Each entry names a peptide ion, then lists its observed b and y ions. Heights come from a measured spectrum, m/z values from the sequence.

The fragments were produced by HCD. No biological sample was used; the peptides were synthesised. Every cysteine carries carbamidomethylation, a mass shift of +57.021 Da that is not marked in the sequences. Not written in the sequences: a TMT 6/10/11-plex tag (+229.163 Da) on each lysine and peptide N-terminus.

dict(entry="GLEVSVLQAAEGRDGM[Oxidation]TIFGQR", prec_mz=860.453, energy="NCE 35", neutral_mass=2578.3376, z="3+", mass_to_charge=[175.119, 287.192, 303.178, 360.199, 400.276, 507.267, 529.318, 620.352, 627.306, 628.387, 715.419, 721.399, 770.438, 814.487, 827.952, 856.462, 925.456, 927.571, 976.486, 980.504, 1055.630, 1126.667, 1197.704, 1203.120, 1326.747], height=[77, 23, 5, 14, 27, 14, 55, 41, 18, 23, 50, 18, 5, 100, 41, 23, 14, 41, 23, 9, 23, 23, 9, 9, 14], annotation=["y_1", "b_1", "y_2", "y_3", "b_2", "y_4", "b_3", "y_5", "y_11^2", "b_4", "b_5", "y_6", "b_13^2", "b_6", "b_14^2", "b_15^2", "y_8", "b_7", "y_18^2", "b_17^2", "b_8", "b_9", "b_10", "b_21^2", "b_11"])

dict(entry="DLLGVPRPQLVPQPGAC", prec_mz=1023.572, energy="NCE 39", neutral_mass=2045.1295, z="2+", mass_to_charge=[179.048, 250.086, 307.107, 345.197, 404.160, 458.281, 532.218, 571.365, 603.364, 628.387, 629.271, 659.906, 709.440, 727.455, 757.966, 821.996, 899.033, 934.551, 980.609, 1205.720, 1318.804, 1319.689, 1417.873, 1475.779, 1588.863, 1642.984, 1701.947], height=[40, 23, 12, 59, 100, 28, 1, 19, 7, 36, 9, 12, 13, 34, 4, 10, 4, 1, 3, 1, 3, 8, 5, 6, 3, 3, 4], annotation=["y_1", "y_2", "y_3", "b_1", "y_4", "b_2", "y_5", "b_3", "b_9^2", "b_4", "y_6", "b_10^2", "b_11^2", "b_5", "b_12^2", "b_13^2", "b_15^2", "b_16^2", "b_7", "b_9", "b_10", "y_12", "b_11", "y_14", "y_15", "b_13", "y_16"])

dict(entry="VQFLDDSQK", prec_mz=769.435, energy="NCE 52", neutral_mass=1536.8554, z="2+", mass_to_charge=[329.239, 376.276, 457.297, 504.334, 591.366, 604.366, 706.393, 717.450, 832.477, 947.504], height=[100, 21, 57, 4, 8, 7, 1, 1, 2, 1], annotation=["b_1", "y_1", "b_2", "y_2", "y_3", "b_3", "y_4", "b_4", "b_5", "b_6"])

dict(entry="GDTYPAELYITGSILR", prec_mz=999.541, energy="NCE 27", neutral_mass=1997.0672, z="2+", mass_to_charge=[175.119, 287.192, 288.203, 402.219, 503.266, 545.341, 646.388, 666.330, 759.472, 834.419, 922.536, 963.462, 1035.620, 1076.546, 1164.662, 1235.699, 1239.609, 1332.752, 1352.694, 1453.741, 1495.816, 1596.863, 1823.963], height=[31, 6, 5, 100, 28, 7, 13, 100, 11, 10, 19, 29, 27, 21, 5, 7, 21, 100, 16, 7, 19, 59, 5], annotation=["y_1", "b_1", "y_2", "b_2", "b_3", "y_5", "y_6", "b_4", "y_7", "b_6", "y_8", "b_7", "y_9", "b_8", "y_10", "y_11", "b_9", "y_12", "b_10", "b_11", "y_13", "y_14", "b_15"])

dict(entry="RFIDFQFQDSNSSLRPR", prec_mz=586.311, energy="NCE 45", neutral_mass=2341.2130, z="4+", mass_to_charge=[175.119, 193.639, 267.173, 271.182, 272.172, 314.698, 323.716, 358.214, 381.229, 386.271, 415.236, 428.273, 454.763, 458.752, 518.792, 533.340, 580.294, 592.327, 628.389, 646.424, 653.829, 656.356, 713.869, 715.421, 723.374, 761.451, 791.392, 829.464, 908.519, 916.496, 1031.523, 1036.578, 1183.646], height=[32, 20, 10, 3, 33, 2, 5, 4, 100, 8, 3, 2, 14, 25, 35, 5, 5, 7, 4, 4, 6, 5, 6, 4, 1, 25, 2, 2, 8, 3, 2, 9, 1], annotation=["y_1", "b_1^2", "b_2^2", "y_4^2", "y_2", "y_5^2", "b_3^2", "y_6^2", "b_4^2", "b_1", "y_7^2", "y_3", "b_5^2", "y_8^2", "b_6^2", "b_2", "y_10^2", "b_7^2", "y_5", "b_3", "y_11^2", "b_8^2", "b_9^2", "y_6", "b_16^3", "b_4", "y_13^2", "y_7", "b_5", "y_8", "y_9", "b_6", "b_7"])

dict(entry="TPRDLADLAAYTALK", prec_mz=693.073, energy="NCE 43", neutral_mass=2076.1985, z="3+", mass_to_charge=[292.690, 331.218, 350.203, 376.276, 406.745, 428.271, 442.264, 489.360, 499.777, 556.319, 560.397, 584.372, 591.838, 627.356, 661.445, 699.399, 708.888, 759.412, 824.508, 895.545, 966.582, 998.547, 1079.666, 1111.631, 1182.668, 1253.705], height=[4, 11, 21, 50, 2, 5, 5, 32, 100, 21, 27, 1, 29, 18, 20, 2, 3, 1, 6, 4, 2, 9, 2, 2, 2, 2], annotation=["b_3^2", "b_1", "b_4^2", "y_1", "b_5^2", "b_2", "b_6^2", "y_2", "b_7^2", "b_8^2", "y_3", "b_3", "b_9^2", "b_10^2", "y_4", "b_4", "b_11^2", "b_12^2", "y_5", "y_6", "y_7", "b_7", "y_8", "b_8", "b_9", "b_10"])

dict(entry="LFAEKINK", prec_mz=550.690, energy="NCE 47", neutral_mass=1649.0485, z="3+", mass_to_charge=[343.254, 376.276, 480.834, 490.319, 524.334, 545.355, 561.360, 580.874, 603.403, 637.897, 654.408, 690.402, 960.661], height=[86, 41, 7, 100, 10, 4, 29, 9, 30, 4, 9, 30, 2], annotation=["b_1", "y_1", "y_4^2", "y_2", "b_5^2", "y_5^2", "b_3", "y_6^2", "y_3", "b_7^2", "y_7^2", "b_4", "y_4"])

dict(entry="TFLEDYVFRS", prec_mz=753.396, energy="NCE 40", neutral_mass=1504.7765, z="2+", mass_to_charge=[262.151, 331.218, 409.219, 478.286, 508.288, 591.370, 671.351, 700.874, 720.413, 786.378, 835.440, 915.421, 998.503, 1028.505, 1097.572, 1175.573, 1244.640], height=[19, 52, 14, 37, 6, 26, 85, 5, 17, 14, 100, 6, 30, 7, 9, 8, 3], annotation=["y_2", "b_1", "y_3", "b_2", "y_4", "b_3", "y_5", "b_9^2", "b_4", "y_6", "b_5", "y_7", "b_6", "y_8", "b_7", "y_9", "b_8"])

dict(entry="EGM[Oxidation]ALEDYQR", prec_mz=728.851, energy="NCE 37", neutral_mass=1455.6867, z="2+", mass_to_charge=[175.119, 303.178, 359.213, 416.234, 466.241, 563.270, 581.268, 634.307, 710.310, 747.391, 823.394, 876.433, 894.432, 991.460, 1098.488, 1154.524], height=[38, 5, 22, 10, 100, 6, 20, 10, 5, 5, 7, 4, 19, 14, 3, 3], annotation=["y_1", "y_2", "b_1", "b_2", "y_3", "b_3", "y_4", "b_4", "y_5", "b_5", "y_6", "b_6", "y_7", "b_7", "y_9", "b_8"])

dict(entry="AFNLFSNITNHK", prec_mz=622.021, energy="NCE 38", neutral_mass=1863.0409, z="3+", mass_to_charge=[257.171, 301.207, 314.192, 364.716, 376.276, 421.258, 448.276, 478.280, 513.335, 521.796, 562.319, 595.330, 627.378, 675.403, 728.425, 822.471, 841.509, 909.503, 955.552, 1023.546, 1042.584, 1136.630, 1189.653, 1237.678, 1351.721], height=[51, 19, 16, 19, 100, 5, 20, 3, 61, 3, 89, 2, 36, 100, 48, 26, 5, 18, 3, 31, 7, 4, 2, 2, 1], annotation=["y_2^2", "b_1", "y_3^2", "y_4^2", "y_1", "y_5^2", "b_2", "y_6^2", "y_2", "y_7^2", "b_3", "y_8^2", "y_3", "b_4", "y_4", "b_5", "y_5", "b_6", "y_6", "b_7", "y_7", "b_8", "y_8", "b_9", "b_10"])

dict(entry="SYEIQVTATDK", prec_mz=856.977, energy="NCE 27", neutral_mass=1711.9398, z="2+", mass_to_charge=[317.202, 376.276, 480.266, 491.303, 592.350, 609.308, 663.387, 722.392, 764.435, 850.451, 863.504, 949.519, 991.562, 1050.567, 1104.646, 1121.604, 1222.652, 1233.689, 1337.679, 1396.752], height=[18, 100, 13, 14, 19, 49, 23, 33, 48, 39, 25, 31, 25, 11, 18, 6, 4, 8, 26, 4], annotation=["b_1", "y_1", "b_2", "y_2", "y_3", "b_3", "y_4", "b_4", "y_5", "b_5", "y_6", "b_6", "y_7", "b_7", "y_8", "b_8", "b_9", "y_9", "b_10", "y_10"])

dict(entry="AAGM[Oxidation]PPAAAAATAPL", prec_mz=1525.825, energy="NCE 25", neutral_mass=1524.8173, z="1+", mass_to_charge=[301.207, 372.244, 429.266, 576.301, 673.354, 841.444, 912.481, 950.531, 983.518, 1054.555, 1125.592, 1154.587, 1225.625, 1226.640, 1297.677, 1394.730], height=[2, 3, 3, 31, 6, 13, 23, 56, 24, 27, 27, 3, 3, 35, 100, 2], annotation=["b_1", "b_2", "b_3", "b_4", "b_5", "b_7", "b_8", "y_11", "b_9", "b_10", "b_11", "y_13", "y_14", "b_12", "b_13", "b_14"])

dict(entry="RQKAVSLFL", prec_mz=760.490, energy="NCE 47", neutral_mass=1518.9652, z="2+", mass_to_charge=[132.102, 279.170, 386.271, 471.816, 514.330, 521.350, 564.866, 621.408, 942.625, 1041.693], height=[17, 41, 100, 81, 99, 80, 61, 9, 22, 20], annotation=["y_1", "y_2", "b_1", "b_4^2", "b_2", "b_5^2", "b_6^2", "b_7^2", "b_4", "b_5"])